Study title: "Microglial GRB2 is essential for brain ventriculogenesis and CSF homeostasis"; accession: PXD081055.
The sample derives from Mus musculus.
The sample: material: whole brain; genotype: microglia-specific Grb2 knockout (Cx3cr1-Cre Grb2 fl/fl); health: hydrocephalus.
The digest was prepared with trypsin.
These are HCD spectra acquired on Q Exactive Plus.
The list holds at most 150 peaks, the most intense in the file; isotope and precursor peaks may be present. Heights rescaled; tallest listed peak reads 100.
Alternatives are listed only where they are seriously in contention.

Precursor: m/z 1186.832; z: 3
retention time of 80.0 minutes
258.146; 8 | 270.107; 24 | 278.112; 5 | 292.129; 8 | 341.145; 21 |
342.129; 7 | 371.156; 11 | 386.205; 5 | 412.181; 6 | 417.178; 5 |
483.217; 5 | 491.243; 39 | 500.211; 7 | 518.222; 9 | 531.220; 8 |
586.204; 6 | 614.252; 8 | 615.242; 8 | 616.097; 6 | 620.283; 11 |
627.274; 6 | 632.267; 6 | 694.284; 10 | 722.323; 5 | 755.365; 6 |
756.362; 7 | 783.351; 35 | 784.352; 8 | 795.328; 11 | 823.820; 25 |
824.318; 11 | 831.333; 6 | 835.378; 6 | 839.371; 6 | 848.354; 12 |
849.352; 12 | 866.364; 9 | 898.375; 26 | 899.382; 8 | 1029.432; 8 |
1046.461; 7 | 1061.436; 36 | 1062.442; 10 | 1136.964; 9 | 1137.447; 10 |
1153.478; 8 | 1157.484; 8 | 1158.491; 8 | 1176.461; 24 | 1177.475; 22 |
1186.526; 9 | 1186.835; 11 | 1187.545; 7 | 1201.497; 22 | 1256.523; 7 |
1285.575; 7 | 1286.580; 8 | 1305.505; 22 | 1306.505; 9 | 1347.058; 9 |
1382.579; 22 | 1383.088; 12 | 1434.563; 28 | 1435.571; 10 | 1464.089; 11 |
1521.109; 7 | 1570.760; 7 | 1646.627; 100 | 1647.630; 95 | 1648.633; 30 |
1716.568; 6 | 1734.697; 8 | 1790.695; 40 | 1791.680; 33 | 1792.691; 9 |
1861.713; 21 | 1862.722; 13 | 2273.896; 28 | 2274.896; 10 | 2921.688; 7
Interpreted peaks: 491.243 y4, 620.283 y5, 783.351 y6, 898.375 y7, 1061.436 y8, 531.220 y8++, 1176.461 y9, 1305.505 y10, 1434.563 y11, 1646.627 y13, 823.820 y13++, 1790.695 y15, 1861.713 y16, 2273.896 y20, 1137.447 y20++, 1201.497 y21++, 1347.058 y23++, 1382.579 y24++, 1464.089 y25++, 1521.109 y26++, 371.156 b4, 518.222 b5, 632.267 b6, 795.328 b7, 866.364 b8, 1029.432 b9, 1157.484 b10, 1285.575 b11, 258.146 y2-H2O, 386.205 y3-H2O, 1256.523 y22-H2O++, 500.211 b5-H2O, 614.252 b6-H2O, 615.242 b6-NH3, 848.354 b8-H2O, 270.107 PGD internal, 278.112 NY internal, 292.129 YQ internal, 342.129 PEN(+0.98) internal, 417.178 PGDF internal, 694.284 PGDFNY internal, 784.352 y6 13C, 824.318 y13++ 13C, 849.352 b8-H2O 13C, 899.382 y7 13C, 1062.442 y8 13C, 1158.491 b10 13C, 1286.580 b11 13C, 1306.505 y10 13C, 1383.088 y24++ 13C, 1435.571 y11 13C, 1647.630 y13 13C, 1648.633 y13 13C2, 1862.722 y16 13C, 2274.896 y20 13C
Proposed sequence: TPGDFNYAYQKPEN(+0.98)AAGSPDEEDYDYESQEK (0.80)